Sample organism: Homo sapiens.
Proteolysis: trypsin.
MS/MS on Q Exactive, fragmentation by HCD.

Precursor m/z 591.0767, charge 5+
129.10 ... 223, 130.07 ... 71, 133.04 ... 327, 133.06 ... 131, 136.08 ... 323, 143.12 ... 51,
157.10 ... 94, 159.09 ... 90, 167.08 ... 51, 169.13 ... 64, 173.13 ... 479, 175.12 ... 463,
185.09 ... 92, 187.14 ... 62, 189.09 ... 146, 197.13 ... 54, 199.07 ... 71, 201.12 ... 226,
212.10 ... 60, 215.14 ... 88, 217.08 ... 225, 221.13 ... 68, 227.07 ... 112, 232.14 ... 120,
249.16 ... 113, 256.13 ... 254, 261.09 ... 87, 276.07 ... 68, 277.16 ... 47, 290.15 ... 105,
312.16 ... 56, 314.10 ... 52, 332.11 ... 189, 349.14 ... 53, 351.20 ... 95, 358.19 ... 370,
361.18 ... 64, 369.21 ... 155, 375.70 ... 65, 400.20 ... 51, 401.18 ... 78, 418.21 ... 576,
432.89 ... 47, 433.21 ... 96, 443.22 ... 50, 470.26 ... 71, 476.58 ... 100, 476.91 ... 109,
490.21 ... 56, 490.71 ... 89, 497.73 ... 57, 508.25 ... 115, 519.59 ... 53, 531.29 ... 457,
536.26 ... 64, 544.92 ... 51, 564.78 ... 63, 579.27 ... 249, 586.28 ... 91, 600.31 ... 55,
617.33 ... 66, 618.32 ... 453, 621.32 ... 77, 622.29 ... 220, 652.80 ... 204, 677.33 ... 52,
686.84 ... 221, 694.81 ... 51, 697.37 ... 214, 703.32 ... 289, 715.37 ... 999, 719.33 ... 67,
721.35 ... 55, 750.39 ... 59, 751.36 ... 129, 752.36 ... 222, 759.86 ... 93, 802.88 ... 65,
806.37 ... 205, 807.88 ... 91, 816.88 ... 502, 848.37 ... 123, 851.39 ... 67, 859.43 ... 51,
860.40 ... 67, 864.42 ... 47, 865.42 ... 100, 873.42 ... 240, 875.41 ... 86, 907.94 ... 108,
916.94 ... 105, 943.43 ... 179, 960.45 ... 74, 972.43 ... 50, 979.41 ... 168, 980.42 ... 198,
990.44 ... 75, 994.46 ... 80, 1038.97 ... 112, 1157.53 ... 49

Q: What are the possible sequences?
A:
1. LYEREDHKGLMMELSEDC[Carbamidomethyl]PSIQDR 99%

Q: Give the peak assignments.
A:
ion	m/z
y6	715.37
y3	418.21
b13 2+	816.88
LS-CO internal	173.13
y1	175.12
y4	531.29
y5	618.32
y6 2+	358.19
imm C(cam)	133.04
imm Y	136.08
b14 2+	873.42
LS internal	201.12
SE internal	217.08
b12 2+	752.36
b11 2+	686.84
y6-H2O	697.37
b6	806.37
SED internal	332.11
b7	943.43
SE-CO internal	189.09
a2	249.16
b17 2+	1038.97
b15-H2O 2+	907.94
y2	290.15
b15 2+	916.94
PS-CO internal	157.10
PS internal	185.09
b13-H2O 2+	807.88
ME internal	261.09
y7	875.41
y3-NH3	401.18
b10 2+	621.32
y8	990.44
SE-H2O internal	199.07
DC[Carbamidomethyl] internal	276.07
b8 2+	536.26
b9 2+	564.78
y5-H2O	600.31
SED-H2O internal	314.10
PS-H2O internal	167.08
b13 3+	544.92
y3-H2O	400.20
y8-H2O	972.43
b2	277.16
b14-H2O 2+	864.42

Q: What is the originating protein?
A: Gamma-crystallin C (CRYGC, P07315), residues 92 to 115.

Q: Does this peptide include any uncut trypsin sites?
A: 2 altogether: after R4 and K8.